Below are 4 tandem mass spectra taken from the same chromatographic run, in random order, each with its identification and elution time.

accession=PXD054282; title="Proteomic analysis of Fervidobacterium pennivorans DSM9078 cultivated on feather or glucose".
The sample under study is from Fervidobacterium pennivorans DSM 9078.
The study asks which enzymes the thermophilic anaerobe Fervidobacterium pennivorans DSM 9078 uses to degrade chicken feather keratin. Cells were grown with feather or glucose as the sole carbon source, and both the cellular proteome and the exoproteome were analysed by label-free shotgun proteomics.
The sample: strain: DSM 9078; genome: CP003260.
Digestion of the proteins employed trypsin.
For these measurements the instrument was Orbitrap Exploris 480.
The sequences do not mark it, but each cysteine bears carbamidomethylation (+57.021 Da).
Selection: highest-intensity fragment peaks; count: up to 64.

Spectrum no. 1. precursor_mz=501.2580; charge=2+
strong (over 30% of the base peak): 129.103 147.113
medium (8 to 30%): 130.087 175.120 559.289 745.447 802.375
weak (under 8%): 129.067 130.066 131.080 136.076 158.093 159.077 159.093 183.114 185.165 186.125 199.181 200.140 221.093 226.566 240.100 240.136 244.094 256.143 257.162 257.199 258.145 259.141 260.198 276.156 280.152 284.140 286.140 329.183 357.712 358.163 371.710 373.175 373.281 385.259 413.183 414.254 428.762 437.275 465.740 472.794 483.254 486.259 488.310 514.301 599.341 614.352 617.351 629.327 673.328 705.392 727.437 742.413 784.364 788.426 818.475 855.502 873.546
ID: AKENPWEK [very high, 99%]
Peak identities: y1-H2O 129.103, y1 147.113, y1-NH3 130.087, y6 802.375, y4 559.289, b2 200.140, y7²⁺ 465.740, y2-H2O 258.145, y5 673.328, internal-PWE 413.183, y6-H2O 784.364, y2 276.156, b2-NH3 183.114, immonium W 159.093, b3 329.183
RT (min): 19.0

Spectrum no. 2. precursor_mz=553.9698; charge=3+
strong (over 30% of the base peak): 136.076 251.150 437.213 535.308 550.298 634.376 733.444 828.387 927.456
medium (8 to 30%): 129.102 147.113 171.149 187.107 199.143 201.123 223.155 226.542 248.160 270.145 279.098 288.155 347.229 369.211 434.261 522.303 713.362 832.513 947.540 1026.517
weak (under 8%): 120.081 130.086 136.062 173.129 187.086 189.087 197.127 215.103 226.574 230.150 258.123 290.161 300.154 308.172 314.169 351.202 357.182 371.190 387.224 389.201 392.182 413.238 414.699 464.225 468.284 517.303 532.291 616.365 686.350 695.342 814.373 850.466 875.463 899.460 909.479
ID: HIGEIYDVVVTSVTK [very high, 99%]
Peak identities: b7 828.387, immonium Y 136.076, y6 634.376, b5 550.298, y7 733.444, y5 535.308, b8 927.456, b2 251.150, b4 437.213, y2 248.160, internal-VV-CO 171.149, internal-YD 279.098, a2 223.155, y4 434.261, y1-H2O 129.102, internal-VTS-H2O 270.145, a5 522.303, b6 713.362, internal-SV 187.107, internal-VV 199.143, y1 147.113, y9 947.540, b9 1026.517, y8 832.513, internal-VTS 288.155, internal-VT 201.123, y3 347.229, a8 899.460, internal-DV 215.103, y6-H2O 616.365, y1-NH3 130.086, y2-H2O 230.150, internal-TS 189.087, b7²⁺ 414.699, internal-VT-CO 173.129, internal-VVTS 387.224, internal-IGE 300.154, internal-TSVT 389.201, internal-IGEI 413.238, b6²⁺ 357.182, b5-H2O 532.291, internal-IYD 392.182, b3 308.172, b3-H2O 290.161, internal-DVV 314.169
RT (min): 73.3

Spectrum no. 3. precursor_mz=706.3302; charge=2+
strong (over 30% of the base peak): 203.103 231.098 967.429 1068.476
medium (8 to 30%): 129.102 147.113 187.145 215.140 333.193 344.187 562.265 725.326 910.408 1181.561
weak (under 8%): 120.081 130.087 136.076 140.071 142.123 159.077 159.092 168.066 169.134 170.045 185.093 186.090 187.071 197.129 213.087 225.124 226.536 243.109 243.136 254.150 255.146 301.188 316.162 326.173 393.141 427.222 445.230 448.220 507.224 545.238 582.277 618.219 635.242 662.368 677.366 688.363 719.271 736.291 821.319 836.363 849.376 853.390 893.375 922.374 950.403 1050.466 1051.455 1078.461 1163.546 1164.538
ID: TELTGGQYNDWK [very high, 99%]
Peak identities: b2 231.098, a2 203.103, y8 967.429, y9 1068.476, y2 333.193, y10 1181.561, internal-LT 215.140, y7 910.408, y5 725.326, y4 562.265, y1 147.113, internal-LT-CO 187.145, y1-H2O 129.102, y3 448.220, immonium W 159.092, y1-NH3 130.087, y9-NH3 1051.455, internal-TG 159.077, b3-H2O 326.173, y8-NH3 950.403, b4 445.230, y9-H2O 1050.466, y6 853.390, y10-NH3 1164.538, internal-YND 393.141, internal-GGQ 243.109, internal-LT-H2O 197.129, y10-H2O 1163.546, b2-H2O 213.087, b4-H2O 427.222, y6-NH3 836.363, immonium Y 136.076, y4-NH3 545.238, y7-NH3 893.375, internal-EL 243.136, internal-EL-H2O 225.124, internal-GQ 186.090, y10-H2O²⁺ 582.277
RT (min): 46.1

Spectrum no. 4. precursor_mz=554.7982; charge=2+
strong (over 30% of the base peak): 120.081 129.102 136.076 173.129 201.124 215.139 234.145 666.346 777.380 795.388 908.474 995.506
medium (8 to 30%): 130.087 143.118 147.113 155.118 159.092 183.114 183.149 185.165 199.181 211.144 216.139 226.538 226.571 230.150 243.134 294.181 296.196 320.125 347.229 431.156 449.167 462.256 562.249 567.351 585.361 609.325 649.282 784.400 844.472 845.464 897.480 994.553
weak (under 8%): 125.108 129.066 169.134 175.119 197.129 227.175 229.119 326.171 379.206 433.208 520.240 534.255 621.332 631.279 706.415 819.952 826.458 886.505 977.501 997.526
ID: LSIEGFDLSK [very high, 99%]
Peak identities: y7 795.388, a2 173.129, y1-H2O 129.102, y6 666.346, b2 201.124, y9 995.506, y8 908.474, internal-IE-CO 215.139, immonium F 120.081, y2 234.145, y7-H2O 777.380, y3 347.229, internal-IE 243.134, y1 147.113, b3-H2O 296.196, y4 462.256, internal-GFD 320.125, internal-EGFD 449.167, b2-H2O 183.114, y1-NH3 130.087, y5 609.325, y9-H2O 977.501, internal-DL 229.119, internal-GFDL 433.208
RT (min): 77.3